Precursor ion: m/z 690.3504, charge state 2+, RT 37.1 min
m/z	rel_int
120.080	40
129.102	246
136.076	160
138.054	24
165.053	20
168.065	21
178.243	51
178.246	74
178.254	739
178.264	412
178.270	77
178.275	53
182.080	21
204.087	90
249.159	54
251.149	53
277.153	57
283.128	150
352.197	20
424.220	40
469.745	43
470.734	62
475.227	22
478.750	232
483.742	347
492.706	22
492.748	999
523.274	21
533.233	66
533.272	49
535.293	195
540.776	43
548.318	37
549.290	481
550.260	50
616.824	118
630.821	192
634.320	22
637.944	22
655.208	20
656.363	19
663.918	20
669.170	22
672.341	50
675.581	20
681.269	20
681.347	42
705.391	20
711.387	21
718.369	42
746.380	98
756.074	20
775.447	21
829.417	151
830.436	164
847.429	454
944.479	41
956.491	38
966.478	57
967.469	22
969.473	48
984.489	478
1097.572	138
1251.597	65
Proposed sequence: KGSYNPVTHIYT (99%)
PTMs: none; Molecular formula: C63H94N16O19; Calculated monoisotopic mass: 1378.6881 Da; Error: -1.4 ppm; Intensity explained: 61%; Bonds covered: 8 of 11; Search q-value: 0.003; From protein: Beta-hexosaminidase subunit alpha (HEXA, P06865); Observed mass: 1378.686 Da
Fragment ions:
immonium Y 136.076
int IY-CO 249.159
int HI 251.149
int IY 277.153
y2 283.128
int THI 352.197
b8 2+ 424.220
b9-H2O 2+ 483.742
b9 2+ 492.748
b5-NH3 533.233
y4 533.272
b10-NH3 2+ 540.776
int PVTHI 548.318
b10 2+ 549.290
b5 550.260
b11 2+ 630.821
y5 634.320
prec-H2O 2+ 681.347
b7 746.380
b8-H2O 829.417
y7 830.436
b8 847.429
y8 944.479
a9 956.491
b9-H2O 966.478
b9-NH3 967.469
b9 984.489
b10 1097.572
y11 1251.597

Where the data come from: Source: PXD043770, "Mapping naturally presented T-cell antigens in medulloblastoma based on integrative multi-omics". Species sampled: Homo sapiens. Conditions of this sample: material: brain tumor tissue; clinical group: medulloblastoma; extract: HLA class II immunoprecipitation (Tü39 and L243). The workflow contained no protease digestion step. Instrument = Orbitrap Fusion Lumos; fragmentation = HCD.